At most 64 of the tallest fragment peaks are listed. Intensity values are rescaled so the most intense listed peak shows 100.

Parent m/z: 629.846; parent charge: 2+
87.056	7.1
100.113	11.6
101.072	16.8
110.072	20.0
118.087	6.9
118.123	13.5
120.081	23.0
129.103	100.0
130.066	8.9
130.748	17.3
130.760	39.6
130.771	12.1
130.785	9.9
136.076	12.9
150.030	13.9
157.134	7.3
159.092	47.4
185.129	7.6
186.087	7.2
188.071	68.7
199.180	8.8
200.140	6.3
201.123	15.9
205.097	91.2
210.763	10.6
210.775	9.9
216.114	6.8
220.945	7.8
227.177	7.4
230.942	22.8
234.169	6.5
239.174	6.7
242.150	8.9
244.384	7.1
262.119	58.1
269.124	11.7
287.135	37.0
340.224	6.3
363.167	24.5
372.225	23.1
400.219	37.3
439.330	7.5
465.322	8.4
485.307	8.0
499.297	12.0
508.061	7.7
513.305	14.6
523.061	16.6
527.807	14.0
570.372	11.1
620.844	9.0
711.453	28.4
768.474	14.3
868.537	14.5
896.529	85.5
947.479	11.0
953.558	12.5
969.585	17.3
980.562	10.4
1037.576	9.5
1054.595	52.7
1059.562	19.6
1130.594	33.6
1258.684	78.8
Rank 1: KALRELGQTGW
Estimated confidence: 99%
Elemental formula: C56H91N17O16 | Theoretical neutral mass: 1257.6830 Da | Cleavages seen: 7 of 10 | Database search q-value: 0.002 | Protein: Suppressor of cytokine signaling 2 (SOCS2, O14508) | Protein positions: 38-48 | Observed mass: 1257.677 Da | Residues the ladder does not order: L3-L6
Assignments: 101.072 [imm(Q)], 159.092 [imm(W)], 200.140 [b2], 205.097 [y1], 262.119 [y2], 269.124 [int. GQT-H2O], 287.135 [int. GQT], 363.167 [y3], 400.219 [int. LGQT], 499.297 [b9(2+)], 527.807 [b10(2+)], 620.844 [p-H2O(2+)], 711.453 [b6], 768.474 [b7], 868.537 [a8], 896.529 [b8], 980.562 [b9-NH3], 1037.576 [b10-NH3], 1054.595 [b10], 1059.562 [y9], 1130.594 [y10], 1258.684 [p]

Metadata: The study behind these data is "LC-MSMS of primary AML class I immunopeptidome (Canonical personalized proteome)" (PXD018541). Sample species: Homo sapiens. Recorded for this sample: material: leukemic blasts; clinical group: acute myeloid leukemia; extract: MHC class I peptides. No protease step here; the peptides were measured undigested. Instrument | Q Exactive HF.